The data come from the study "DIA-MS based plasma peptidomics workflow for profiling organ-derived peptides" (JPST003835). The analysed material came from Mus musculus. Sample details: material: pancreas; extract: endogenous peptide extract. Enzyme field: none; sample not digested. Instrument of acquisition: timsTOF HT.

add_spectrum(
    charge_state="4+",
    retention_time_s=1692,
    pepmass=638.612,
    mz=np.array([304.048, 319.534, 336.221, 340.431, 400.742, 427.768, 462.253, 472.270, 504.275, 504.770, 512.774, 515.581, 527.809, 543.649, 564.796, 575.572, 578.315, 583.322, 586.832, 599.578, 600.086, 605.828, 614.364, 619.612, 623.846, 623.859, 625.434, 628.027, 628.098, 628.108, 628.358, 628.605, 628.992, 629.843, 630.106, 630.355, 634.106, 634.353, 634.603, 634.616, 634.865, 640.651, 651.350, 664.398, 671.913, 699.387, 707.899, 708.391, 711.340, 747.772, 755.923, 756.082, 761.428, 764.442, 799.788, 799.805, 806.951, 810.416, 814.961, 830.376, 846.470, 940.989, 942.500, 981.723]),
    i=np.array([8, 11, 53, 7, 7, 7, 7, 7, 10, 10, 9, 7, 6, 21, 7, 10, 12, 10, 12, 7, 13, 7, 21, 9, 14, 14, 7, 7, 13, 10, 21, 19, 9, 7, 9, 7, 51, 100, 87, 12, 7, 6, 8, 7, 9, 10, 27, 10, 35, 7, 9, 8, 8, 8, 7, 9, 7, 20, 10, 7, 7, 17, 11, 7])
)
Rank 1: GPVREGDVLTLLESEREARRLR, 99%
Explained intensity: 61%
Bonds covered: 11 of 21
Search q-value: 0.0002
From protein: Small ribosomal subunit protein eS28 (Rps28, P62858)
Protein's organism: Mus musculus
Observed mass: 2550.419 Da
Order taken from the database: G1-P2, V3-D7, S14-E15, A18-R22
Peaks accounted for: p-NH3 4+ 634.353, p-NH3 4+ M+1 634.603, y5 2+ 336.221, p-H2O 4+ 634.106, b7 711.340, y11 2+ 707.899, y13 3+ 543.649, y15 3+ 614.364, b8 810.416, b17 2+ 940.989, y20 4+ 600.086, b6-H2O 578.315, y9 2+ 586.832, y7 3+ 319.534, y11-NH3 2+ 699.387, y13 2+ 814.961, b10 2+ 512.774, y12-NH3 2+ 755.923, y10 2+ 651.350, y12 2+ 764.442, y20 3+ 799.788, b9 2+ 462.253, y6 2+ 400.742, y11 3+ 472.270